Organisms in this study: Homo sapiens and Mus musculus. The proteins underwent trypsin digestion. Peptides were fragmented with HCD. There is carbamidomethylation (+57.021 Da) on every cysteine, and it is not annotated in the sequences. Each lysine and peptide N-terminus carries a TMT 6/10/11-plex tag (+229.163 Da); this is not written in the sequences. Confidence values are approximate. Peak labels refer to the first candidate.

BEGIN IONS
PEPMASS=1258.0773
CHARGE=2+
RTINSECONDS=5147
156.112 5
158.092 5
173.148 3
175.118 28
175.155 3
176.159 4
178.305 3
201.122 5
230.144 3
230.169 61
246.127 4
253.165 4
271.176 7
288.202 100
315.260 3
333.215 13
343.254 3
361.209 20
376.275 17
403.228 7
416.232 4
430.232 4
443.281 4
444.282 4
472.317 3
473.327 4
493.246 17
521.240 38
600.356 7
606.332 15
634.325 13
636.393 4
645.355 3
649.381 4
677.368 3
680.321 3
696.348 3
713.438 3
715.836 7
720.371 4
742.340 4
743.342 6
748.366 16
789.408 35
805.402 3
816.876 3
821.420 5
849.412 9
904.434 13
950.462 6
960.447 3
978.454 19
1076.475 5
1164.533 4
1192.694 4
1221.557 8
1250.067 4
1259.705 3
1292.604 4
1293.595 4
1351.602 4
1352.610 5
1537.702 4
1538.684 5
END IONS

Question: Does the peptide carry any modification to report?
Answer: No modifications to list.

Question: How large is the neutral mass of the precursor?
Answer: Evaluating 2 × (m/z − 1.00728) gives 2514.140 Da.

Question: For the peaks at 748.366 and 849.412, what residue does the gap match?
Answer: Subtraction gives 101.046, which matches the residue mass of threonine (T) (101.048).

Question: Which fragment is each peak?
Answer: 175.12 (y1) | 288.20 (y2) | 403.23 (y3) | 645.36 (y5) | 789.41 (y7) | 904.43 (y8) | 1076.48 (y10) | 1351.60 (y13) | 361.21 (b1) | 521.24 (b2) | 634.33 (b3) | 748.37 (b4) | 849.41 (b5) | 978.45 (b6) | 1164.53 (b7) | 1221.56 (b8) | 158.09 (y1-NH3) | 271.18 (y2-NH3) | 960.45 (b6-H2O) | 333.22 (a1) | 493.25 (a2) | 606.33 (a3) | 720.37 (a4) | 821.42 (a5) | 950.46 (a6) | 201.12 (internal SL) | 230.17 (whole tag) | 1352.61 (y13 13C)

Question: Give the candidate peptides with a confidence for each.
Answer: MCINTEWGAFGDDGSLEDIR - secure, 99%

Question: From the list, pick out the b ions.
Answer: b1, b2, b3, b4, b5, b6, b7 and b8.

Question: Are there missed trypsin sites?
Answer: No missed sites.